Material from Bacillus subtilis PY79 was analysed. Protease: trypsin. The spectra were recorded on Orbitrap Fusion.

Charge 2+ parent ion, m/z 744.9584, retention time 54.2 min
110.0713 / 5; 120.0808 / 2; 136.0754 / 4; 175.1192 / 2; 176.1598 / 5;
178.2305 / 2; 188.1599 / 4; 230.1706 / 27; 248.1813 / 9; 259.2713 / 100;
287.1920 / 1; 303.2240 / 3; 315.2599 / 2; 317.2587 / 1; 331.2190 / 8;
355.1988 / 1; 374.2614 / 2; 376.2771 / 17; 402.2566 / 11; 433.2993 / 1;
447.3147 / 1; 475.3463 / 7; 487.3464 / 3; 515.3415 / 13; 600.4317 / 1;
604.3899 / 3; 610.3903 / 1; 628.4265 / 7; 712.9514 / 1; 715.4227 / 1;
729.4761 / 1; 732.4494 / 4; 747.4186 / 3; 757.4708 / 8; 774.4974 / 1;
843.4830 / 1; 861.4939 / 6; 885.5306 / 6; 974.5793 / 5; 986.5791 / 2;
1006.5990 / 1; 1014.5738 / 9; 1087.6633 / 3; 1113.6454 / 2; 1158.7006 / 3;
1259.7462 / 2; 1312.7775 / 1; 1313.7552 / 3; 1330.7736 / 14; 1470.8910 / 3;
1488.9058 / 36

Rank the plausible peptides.
#1 (tmt)-TALLEQEVK(tmt) | 99%

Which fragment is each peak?
376.28 is y1, 475.35 is y2, 604.39 is y3, 732.45 is y4, 861.49 is y5, 974.58 is y6, 1087.66 is y7, 1158.70 is y8, 331.22 is b1, 402.26 is b2, 515.34 is b3, 628.43 is b4, 757.47 is b5, 885.53 is b6, 1014.57 is b7, 1113.65 is b8, 715.42 is y4-NH3, 843.48 is y5-H2O, 303.22 is a1, 374.26 is a2, 487.35 is a3, 600.43 is a4, 729.48 is a5, 986.58 is a7, 1488.91 is precursor, 230.17 is intact tag

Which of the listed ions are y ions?
y1, y2, y3, y4, y5, y6, y7 and y8.

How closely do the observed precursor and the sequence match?
Error in ppm: +3.9 (calculated m/z 744.9555).

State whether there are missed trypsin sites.
None.

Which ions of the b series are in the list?
b1, b2, b3, b4, b5, b6, b7 and b8.